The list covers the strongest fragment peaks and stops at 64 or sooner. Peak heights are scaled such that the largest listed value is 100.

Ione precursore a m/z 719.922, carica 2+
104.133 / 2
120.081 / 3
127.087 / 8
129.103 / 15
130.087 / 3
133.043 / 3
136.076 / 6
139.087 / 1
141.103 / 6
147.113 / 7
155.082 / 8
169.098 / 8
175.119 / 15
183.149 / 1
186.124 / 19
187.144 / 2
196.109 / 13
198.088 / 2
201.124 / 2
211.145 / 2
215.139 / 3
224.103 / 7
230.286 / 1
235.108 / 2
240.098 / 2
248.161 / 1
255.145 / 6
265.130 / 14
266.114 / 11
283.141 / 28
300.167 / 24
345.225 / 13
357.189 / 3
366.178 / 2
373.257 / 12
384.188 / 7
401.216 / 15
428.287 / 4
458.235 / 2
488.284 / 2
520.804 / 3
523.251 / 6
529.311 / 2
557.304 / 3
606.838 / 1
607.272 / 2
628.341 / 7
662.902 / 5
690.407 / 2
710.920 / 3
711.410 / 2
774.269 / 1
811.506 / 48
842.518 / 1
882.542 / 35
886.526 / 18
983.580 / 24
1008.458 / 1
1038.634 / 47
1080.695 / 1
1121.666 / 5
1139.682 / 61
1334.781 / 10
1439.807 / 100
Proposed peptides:
* NK(cam)TGVAPIIDVVR 0.75
Peak assignments:
- internal AP-CO, 141.10
- internal AP, 169.10
- y1, 175.12
- internal PI-CO, 183.15
- internal PI, 211.15
- b2-NH3, 283.14
- b2, 300.17
- y3, 373.26
- b3-NH3, 384.19
- b3, 401.22
- b4, 458.24
- y4, 488.28
- a5, 529.31
- b5, 557.30
- b6, 628.34
- y12^2, 662.90
- parent-H2O^2, 710.92
- parent-NH3^2, 711.41
- y7, 811.51
- y8, 882.54
- y10, 1038.63
- y11-H2O, 1121.67
- y11, 1139.68

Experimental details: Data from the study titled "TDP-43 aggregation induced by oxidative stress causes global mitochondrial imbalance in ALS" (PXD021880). The sample was prepared from Mus musculus. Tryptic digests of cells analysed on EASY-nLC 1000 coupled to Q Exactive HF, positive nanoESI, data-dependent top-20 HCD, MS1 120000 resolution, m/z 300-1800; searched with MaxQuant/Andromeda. The protease used was trypsin. Data acquired on Q Exactive HF. The peak lists were processed by MaxQuant, which moves fragments of known charge to their 1+ m/z.